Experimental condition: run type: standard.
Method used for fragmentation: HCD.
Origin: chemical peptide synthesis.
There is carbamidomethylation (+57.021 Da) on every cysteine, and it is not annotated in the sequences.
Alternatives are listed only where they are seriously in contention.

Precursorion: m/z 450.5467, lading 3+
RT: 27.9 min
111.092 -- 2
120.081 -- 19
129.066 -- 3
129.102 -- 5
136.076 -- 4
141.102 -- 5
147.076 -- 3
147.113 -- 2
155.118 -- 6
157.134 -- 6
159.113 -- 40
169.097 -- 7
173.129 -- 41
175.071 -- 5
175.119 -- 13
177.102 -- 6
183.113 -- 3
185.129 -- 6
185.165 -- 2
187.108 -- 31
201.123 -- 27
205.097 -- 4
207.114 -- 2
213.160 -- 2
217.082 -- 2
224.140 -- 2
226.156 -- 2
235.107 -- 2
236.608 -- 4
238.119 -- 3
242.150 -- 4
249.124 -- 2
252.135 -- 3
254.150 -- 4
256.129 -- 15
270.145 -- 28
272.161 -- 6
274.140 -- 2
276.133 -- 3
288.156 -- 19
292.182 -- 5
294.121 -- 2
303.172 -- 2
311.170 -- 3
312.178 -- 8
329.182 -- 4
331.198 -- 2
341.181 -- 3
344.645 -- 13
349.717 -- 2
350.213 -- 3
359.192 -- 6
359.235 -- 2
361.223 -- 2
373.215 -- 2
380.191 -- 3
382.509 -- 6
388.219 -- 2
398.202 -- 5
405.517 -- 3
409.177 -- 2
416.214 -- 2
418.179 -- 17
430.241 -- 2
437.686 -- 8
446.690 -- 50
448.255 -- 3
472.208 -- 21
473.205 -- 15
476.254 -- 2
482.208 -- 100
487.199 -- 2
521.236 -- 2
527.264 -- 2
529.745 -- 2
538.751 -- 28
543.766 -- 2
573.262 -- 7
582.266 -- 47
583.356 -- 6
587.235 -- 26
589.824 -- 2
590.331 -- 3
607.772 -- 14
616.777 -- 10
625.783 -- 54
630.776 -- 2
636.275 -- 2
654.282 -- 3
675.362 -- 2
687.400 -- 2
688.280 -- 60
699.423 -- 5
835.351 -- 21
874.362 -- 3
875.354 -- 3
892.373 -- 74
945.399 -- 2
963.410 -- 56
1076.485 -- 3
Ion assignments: y(1) +R = 175.12, y(2) +H = 312.18, y(3) +C = 472.21, y(3)^2+ = 236.61, y(4) +D = 587.24, y(4)^2+ = 294.12, y(5) +T = 688.28, y(5)^2+ = 344.65, y(6) +F = 835.35, y(6)^2+ = 418.18, y(7) +G = 892.37, y(7)^2+ = 446.69, y(8) +A = 963.41, y(8)^2+ = 482.21, y(9) +L = 1076.49, y(9)^2+ = 538.75, y(10)^2+ +S = 582.27, y(11)^2+ +S = 625.78, b(2) +VS = 187.11, b(3) +S = 274.14, y(6)-18^2+ = 409.18, y(7)-18 = 874.36, y(7)-17 = 875.35, y(7)-18^2+ = 437.69, y(8)-18 = 945.40, y(8)-18^2+ = 473.21, y(9)-18^2+ = 529.75, y(10)-18^2+ = 573.26, y(11)-18^2+ = 616.78, b(2)-18 = 169.10, b(3)-18 = 256.13, a(2) = 159.11, internal AG = 129.07, internal SS-28 = 147.08, internal LA-28 = 157.13, internal SL-28 = 173.13, internal SS = 175.07, internal GF-28 = 177.10, internal SL-18 = 183.11, internal LA = 185.13, internal SL = 201.12, internal GF = 205.10, internal TD = 217.08, internal LAG = 242.15, internal FT = 249.12, internal SLA-18 = 254.15, internal SSL-18 = 270.15, internal SLA = 272.16, internal AGF = 276.13, internal SSL = 288.16, internal SLAG = 329.18, internal SSLA = 359.19, imm F = 120.08
Potential peptides: {"VSSLAGFTDCHR": "99%"}
PTMs: only the fixed ones; Molecular formula: C56H88N18O19S; Theoretical neutral mass: 1348.6194 Da; Error: -0.8 ppm; Explained intensity: 87%; Cleavages seen: 11 of 11; Measured neutral mass: 1348.618 Da; Order taken from the database: none